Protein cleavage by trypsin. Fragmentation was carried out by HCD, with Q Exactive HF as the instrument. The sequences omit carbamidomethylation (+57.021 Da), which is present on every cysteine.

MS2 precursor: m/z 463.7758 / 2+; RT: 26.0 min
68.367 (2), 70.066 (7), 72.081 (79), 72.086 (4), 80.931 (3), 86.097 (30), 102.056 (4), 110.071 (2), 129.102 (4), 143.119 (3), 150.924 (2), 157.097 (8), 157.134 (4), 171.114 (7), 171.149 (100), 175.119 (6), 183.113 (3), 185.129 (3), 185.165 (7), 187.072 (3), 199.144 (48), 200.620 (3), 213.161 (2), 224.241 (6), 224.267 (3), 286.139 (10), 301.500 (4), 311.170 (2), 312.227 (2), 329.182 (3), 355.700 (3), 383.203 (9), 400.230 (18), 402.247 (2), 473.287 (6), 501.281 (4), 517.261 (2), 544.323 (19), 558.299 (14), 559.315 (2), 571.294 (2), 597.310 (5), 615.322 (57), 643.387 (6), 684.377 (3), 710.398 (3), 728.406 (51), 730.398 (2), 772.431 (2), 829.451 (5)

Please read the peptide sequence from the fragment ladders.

Precursor m/z = 463.7758, charge = 2+, neutral mass = 925.537 Da.

y series | from C-terminus | start H2O + H+ (19.018):
y1 175.119: +156.101 = R
y 400.230: +225.111 = tentatively P + Q, order unknown
y 501.281: +101.051 = T
y 558.299: +57.018 = G
y 615.322: +57.023 = G
y 728.406: +113.084 = L/I
Going from the last y ion to the whole peptide (MH+): 198.14 = possibly V + V

b series, N-terminal end first, starting from the mass of a proton (1.007):
b2 199.144: +198.137 = possibly V + V
b3 312.227: +113.083 = L/I

Reading, N- to C-terminus: (198.137 Da)LGGT(225.111 Da)R (unresolved stretches are given as masses). Mass does not tell L from I, so L stands for either.

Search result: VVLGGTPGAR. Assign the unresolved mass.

The gap of 198.137 is VV, calculated 198.137.
The gap of 225.111 is PGA, calculated 225.111.
Calculated mass 925.535 Da; observed 925.537 Da.

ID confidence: 99%
Assigned peaks:
mz,ion
175.119,y1 +R
400.230,y4 +PGA
501.281,y5 +T
558.299,y6 +G
615.322,y7 +G
728.406,y8 +L
199.144,b2 +VV
312.227,b3 +L
383.203,y4-NH3
597.310,y7-H2O
710.398,y8-H2O
355.700,y8-H2O²⁺
171.149,a2
143.119,internal LG-CO
171.114,internal LG
185.165,internal VL-CO
213.161,internal VL
329.182,internal LGGT
70.066,imm(P)
72.081,imm(V)
86.097,imm(L/I)
Probable second peptide in the scan: VGEVAANIR (2+, m/z 464.77): b2 157.097, b3 286.139, y3 402.247, y4 473.287, y5 544.323, y6 643.387, y7 772.431, y8 829.451